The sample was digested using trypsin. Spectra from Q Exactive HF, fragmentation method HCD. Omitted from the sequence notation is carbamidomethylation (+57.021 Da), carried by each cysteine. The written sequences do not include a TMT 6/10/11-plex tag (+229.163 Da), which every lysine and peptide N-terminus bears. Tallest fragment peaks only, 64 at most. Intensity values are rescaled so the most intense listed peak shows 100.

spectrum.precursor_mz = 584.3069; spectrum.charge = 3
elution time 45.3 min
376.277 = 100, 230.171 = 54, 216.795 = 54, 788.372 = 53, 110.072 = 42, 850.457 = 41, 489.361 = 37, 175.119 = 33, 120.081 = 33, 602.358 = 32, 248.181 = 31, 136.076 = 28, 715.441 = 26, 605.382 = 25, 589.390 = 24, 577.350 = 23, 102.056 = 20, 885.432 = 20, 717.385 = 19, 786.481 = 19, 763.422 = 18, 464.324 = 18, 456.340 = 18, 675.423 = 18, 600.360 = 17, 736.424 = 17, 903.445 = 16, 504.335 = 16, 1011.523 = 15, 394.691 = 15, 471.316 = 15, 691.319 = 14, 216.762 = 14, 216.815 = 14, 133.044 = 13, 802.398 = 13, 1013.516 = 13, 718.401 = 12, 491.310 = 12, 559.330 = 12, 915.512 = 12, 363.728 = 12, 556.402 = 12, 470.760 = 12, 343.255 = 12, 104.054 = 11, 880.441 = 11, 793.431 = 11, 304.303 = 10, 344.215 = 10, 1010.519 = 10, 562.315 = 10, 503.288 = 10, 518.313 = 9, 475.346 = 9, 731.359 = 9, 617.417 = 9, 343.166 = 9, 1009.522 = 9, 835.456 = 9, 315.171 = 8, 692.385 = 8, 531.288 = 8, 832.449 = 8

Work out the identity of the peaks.
175.119 = y1, 531.288 = y5, 691.319 = y6, 788.372 = y7, 394.691 = y7++, 559.330 = b3, 793.431 = b5, 850.457 = b6, 832.449 = b6-H2O, 102.056 = imm E, 120.081 = imm F, 133.044 = imm C(cam), 230.171 = cleaved tag

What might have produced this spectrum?
ELSFSGIPCEGGLR, probability 98%

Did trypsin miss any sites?
No, none.

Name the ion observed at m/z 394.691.
m/z 394.691 is due to y7++, that is, the last 7 residues (PCEGGLR), charge 2+.